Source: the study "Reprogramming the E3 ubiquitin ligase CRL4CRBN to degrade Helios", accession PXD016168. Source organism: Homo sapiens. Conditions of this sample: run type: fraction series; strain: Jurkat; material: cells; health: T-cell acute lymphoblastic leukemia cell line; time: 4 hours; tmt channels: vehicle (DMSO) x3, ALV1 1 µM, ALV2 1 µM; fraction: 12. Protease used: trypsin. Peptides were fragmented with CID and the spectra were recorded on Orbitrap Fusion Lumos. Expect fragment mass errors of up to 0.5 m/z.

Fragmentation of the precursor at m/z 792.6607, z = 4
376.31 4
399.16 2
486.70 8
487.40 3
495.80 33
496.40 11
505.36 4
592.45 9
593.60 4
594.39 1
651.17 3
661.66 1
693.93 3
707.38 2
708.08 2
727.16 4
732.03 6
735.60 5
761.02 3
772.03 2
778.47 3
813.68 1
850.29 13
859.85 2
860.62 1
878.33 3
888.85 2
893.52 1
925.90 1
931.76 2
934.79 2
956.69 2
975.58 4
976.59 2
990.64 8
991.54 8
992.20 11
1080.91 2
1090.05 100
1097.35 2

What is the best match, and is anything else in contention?
(tmt)-MISEGLDPDLLERPDAPVPDGESEK(tmt) - very strong

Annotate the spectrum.
| m/z | ion |
|---|---|
| 1090.05 | b18(2+) |
| 495.80 | y7(2+) |
| 850.29 | b13(2+) |
| 592.45 | y3 |
| 990.64 | y7 |
| 735.60 | y12(2+) |
| 376.31 | y1 |
| 505.36 | y2 |
| 593.60 | y3 isotope |
| 975.58 | b7 |
| 487.40 | y2-H2O |
| 778.47 | y5 |
| 976.59 | b7 isotope |